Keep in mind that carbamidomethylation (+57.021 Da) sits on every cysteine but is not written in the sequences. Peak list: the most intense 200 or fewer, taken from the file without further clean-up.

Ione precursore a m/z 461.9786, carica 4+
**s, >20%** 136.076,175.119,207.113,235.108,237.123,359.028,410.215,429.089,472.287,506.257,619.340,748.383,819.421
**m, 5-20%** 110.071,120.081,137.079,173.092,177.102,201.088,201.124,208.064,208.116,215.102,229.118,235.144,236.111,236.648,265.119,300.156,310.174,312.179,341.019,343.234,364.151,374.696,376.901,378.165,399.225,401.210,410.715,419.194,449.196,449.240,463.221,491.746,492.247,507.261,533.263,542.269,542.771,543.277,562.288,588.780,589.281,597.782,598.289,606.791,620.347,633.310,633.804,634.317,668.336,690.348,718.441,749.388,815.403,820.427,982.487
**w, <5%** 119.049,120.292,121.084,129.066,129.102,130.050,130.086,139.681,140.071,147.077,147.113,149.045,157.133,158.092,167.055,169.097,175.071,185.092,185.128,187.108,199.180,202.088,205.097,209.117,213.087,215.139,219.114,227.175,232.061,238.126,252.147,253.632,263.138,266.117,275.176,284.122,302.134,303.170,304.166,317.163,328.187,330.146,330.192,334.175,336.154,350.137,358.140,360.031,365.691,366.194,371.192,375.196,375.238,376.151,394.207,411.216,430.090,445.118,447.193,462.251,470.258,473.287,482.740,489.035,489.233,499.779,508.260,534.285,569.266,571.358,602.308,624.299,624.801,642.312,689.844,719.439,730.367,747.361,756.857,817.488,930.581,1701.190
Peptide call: AYVDLAETYAEIGHHR
How sure: 0.99
Precursor mass error: -0.0 ppm | Backbone bonds with an ion: 13 of 15 | Protein match: Protein IFIT1 homolog B (IFIT1B, Q5T764) | Residues: 342-357 | Observed mass: 1843.885 Da | Residues the ladder does not order: A1-Y2, D4-L5
Fragment ions:
110.071 → immonium H
136.076 → immonium Y
137.079 → immonium Y isotope
157.133 → int LA-CO
158.092 → y1-NH3
173.092 → int AE-CO
175.119 → y1
185.128 → int LA
187.108 → int VD-CO
201.088 → int AE
201.124 → int DL-CO
202.088 → int AE isotope
207.113 → a2
208.116 → a2 isotope
209.117 → a2 2nd isotope
215.102 → int VD
229.118 → int DL
235.108 → b2
235.144 → int YV-CO
236.111 → b2 isotope
237.123 → int TY-CO
238.126 → int TY-CO isotope
253.632 → y4++
263.138 → int YV
265.119 → int TY
284.122 → int AET-H2O
300.156 → int DLA
302.134 → int AET
310.174 → y5++
312.179 → y2
328.187 → int VDL
334.175 → b3
336.154 → int TYA
364.151 → int YAE
365.691 → y6-H2O++
366.194 → y6-H2O++ isotope
371.192 → int AEIG
374.696 → y6++
375.196 → y6++ isotope
378.165 → int YVD
399.225 → int VDLA
401.210 → y7-H2O++
410.215 → y7++
410.715 → y7++ isotope
411.216 → y7++ 2nd isotope
449.240 → y3
482.740 → y8-H2O++
489.233 → y4-NH3
491.746 → y8++
492.247 → y8++ isotope
506.257 → y4
507.261 → y4 isotope
508.260 → y4 2nd isotope
533.263 → y9-H2O++
542.269 → y9++
542.771 → y9++ isotope
543.277 → y9++ 2nd isotope
562.288 → b5
597.782 → y10-H2O++
602.308 → y5-NH3
606.791 → y10++
619.340 → y5
620.347 → y5 isotope
633.310 → y11-H2O++
642.312 → y11++
689.844 → y12-H2O++
730.367 → y6-H2O
747.361 → y13-H2O++
748.383 → y6
749.388 → y6 isotope
819.421 → y7
820.427 → y7 isotope
982.487 → y8

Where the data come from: Biological source: Homo sapiens. The method of fragmentation was HCD.